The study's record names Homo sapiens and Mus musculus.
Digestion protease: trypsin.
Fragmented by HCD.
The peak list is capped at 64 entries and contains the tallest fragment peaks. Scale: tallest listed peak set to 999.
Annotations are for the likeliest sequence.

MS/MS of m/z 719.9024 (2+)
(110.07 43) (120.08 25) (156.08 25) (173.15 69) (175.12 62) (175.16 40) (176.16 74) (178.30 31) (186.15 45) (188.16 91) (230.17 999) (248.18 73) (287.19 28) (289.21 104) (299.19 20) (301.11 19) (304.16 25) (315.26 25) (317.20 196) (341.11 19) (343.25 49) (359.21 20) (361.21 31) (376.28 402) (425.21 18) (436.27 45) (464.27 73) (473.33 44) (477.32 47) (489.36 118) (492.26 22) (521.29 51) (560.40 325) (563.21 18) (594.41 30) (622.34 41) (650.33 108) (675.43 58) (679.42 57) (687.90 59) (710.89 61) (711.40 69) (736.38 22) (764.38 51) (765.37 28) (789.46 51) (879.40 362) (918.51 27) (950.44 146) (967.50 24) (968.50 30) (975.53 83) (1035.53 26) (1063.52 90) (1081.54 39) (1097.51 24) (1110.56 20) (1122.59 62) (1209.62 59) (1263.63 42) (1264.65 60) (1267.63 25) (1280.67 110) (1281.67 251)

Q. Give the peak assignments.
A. immonium F at 120.08, tag ion at 230.17, a1 at 289.21, internal-GEN at 301.11, b1 at 317.20, y1 at 376.28, a2 at 436.27, b2 at 464.27, y2 at 489.36, b3 at 521.29, y3 at 560.40, a4 at 622.34, b4 at 650.33, y4 at 675.43, precursor-H2O 2+ at 710.89, precursor-H2O 2+ isotope at 711.40, a5 at 736.38, b5 at 764.38, y5 at 789.46, b6 at 879.40, y6 at 918.51, b7 at 950.44, y7 at 975.53, a8 at 1035.53, b8 at 1063.52, y8 at 1122.59

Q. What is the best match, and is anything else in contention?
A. (tmt)-SFGENDALK(tmt)
Match confidence: confident

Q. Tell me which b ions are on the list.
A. b1, b2, b3, b4, b5, b6, b7 and b8.